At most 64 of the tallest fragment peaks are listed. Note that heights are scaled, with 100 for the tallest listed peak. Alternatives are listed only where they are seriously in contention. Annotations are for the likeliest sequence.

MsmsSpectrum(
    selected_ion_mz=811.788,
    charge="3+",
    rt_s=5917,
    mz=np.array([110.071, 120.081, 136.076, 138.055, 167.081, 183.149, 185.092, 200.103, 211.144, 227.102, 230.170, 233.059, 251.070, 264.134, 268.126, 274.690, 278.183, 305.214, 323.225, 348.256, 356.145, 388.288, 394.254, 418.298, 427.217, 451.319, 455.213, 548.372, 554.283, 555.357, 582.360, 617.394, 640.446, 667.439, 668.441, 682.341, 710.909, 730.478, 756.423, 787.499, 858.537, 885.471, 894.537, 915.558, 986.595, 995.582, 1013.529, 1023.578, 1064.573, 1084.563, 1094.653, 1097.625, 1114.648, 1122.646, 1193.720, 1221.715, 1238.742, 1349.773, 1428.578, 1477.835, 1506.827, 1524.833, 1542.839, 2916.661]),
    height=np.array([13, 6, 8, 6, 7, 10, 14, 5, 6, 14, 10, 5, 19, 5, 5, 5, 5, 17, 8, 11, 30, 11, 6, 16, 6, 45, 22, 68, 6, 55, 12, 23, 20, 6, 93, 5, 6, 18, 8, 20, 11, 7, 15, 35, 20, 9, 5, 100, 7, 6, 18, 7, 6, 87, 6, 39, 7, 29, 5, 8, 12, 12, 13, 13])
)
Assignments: H immonium (110.071) | int IP-CO (183.149) | int QA (200.103) | int IP (211.144) | int PE (227.102) | y2 2+ (274.690) | b2 2+ (278.183) | whole tag (305.214) | int PEE (356.145) | y5-H3PO4 2+ (394.254) | b1 (418.298) | y1 (451.319) | int PEEV (455.213) | y2 (548.372) | int PEEVV (554.283) | b2 (555.357) | y3-H3PO4 (617.394) | a3 (640.446) | b3 (668.441) | int PEEVVQ (682.341) | b10 2+ (710.909) | y4-H3PO4 (730.478) | y5-H3PO4 (787.499) | y6-H3PO4 (858.537) | y5 (885.471) | b5 (894.537) | y7-H3PO4 (915.558) | y8-H3PO4 (986.595) | a6 (995.582) | y7 (1013.529) | b6 (1023.578) | y8 (1084.563) | a7 (1094.653) | y9-H3PO4 (1114.648) | b7 (1122.646) | a8 (1193.720) | b8 (1221.715) | b9 (1349.773) | b11 (1477.835)
Top hit: [TMTpro]-IHIPEEVVQAGAGLS[Phospho]PK[TMTpro] - 99%
PTMs: a TMTpro tag on the N-terminus, phosphorylation on S15 and a TMTpro tag on K17
Molecular formula: C94[13C]14H180N23[15N]4O33P
Bond coverage: 13 of 16
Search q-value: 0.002
Precursor neutral mass: 2432.342 Da
Order not fixed by the main ion series: P4-E5, G13-S15

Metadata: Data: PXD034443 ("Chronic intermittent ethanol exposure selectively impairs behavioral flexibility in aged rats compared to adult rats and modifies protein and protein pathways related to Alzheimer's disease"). The sample material stems from Rattus norvegicus. The sample: material: hippocampus; time: aged (70 weeks old at start); extract: phosphopeptide enrichment; tmt mix: ethanol gavage and water gavage rats; fraction: 5. Enzyme: trypsin. Instrument of acquisition: Q Exactive HF.